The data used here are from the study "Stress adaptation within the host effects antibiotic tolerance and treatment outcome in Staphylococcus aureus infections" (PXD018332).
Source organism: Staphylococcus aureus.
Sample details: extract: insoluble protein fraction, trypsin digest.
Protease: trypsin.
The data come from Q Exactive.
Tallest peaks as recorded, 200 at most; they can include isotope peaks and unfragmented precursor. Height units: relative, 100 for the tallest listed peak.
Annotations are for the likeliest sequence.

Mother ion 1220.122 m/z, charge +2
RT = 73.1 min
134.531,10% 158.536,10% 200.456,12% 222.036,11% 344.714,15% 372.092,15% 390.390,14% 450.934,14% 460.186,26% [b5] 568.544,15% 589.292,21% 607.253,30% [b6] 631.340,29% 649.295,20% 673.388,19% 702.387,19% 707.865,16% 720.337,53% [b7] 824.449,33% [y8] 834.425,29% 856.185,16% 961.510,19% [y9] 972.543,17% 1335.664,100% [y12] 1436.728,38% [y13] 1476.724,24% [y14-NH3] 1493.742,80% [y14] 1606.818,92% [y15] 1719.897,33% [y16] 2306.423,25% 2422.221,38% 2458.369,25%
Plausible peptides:
* AMAADFLILGTPNYHGSYSGILK (highly likely, 90%)
PTMs: none
Molecular formula: C112H171N27O32S
Theoretical neutral mass: 2438.2304 Da
Intensity explained: 58%
Backbone bonds with an ion: 9 of 22
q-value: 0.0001
Measured neutral mass: 2438.229 Da